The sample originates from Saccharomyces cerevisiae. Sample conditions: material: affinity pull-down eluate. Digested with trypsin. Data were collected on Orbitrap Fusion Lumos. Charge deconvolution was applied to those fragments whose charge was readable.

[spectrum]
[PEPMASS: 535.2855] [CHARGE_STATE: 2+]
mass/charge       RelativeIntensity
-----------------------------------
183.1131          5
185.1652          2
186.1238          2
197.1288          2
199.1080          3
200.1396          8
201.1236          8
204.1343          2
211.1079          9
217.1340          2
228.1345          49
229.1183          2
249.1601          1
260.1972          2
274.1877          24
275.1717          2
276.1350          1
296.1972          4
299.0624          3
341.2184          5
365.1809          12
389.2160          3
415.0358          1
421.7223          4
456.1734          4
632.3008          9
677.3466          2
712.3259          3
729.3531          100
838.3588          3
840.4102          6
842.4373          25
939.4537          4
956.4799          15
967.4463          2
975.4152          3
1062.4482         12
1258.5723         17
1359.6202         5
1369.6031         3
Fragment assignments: y2 274.1877; y3 389.2160; y5 632.3008; y6 729.3531; y6^2+ 365.1809; y7 842.4373; y7^2+ 421.7223; y8 956.4799; b2 228.1345; b3 341.2184; y6-NH3 712.3259; y8-NH3 939.4537; b2-NH3 211.1079; a2 200.1396; internal PNED 456.1734
Rank 1: INLPNEDVR (firm)
Modified residues: none
Chemical formula: C45H76N14O16
Precursor mass error: +0.1 ppm
Source protein: Polyphosphatidylinositol phosphatase INP53 (INP53, Q12271)
Position in protein: 751-759
Taxon: Saccharomyces cerevisiae
Observed mass: 1068.556 Da
Stretches of unproven order: N5-E6, V8-R9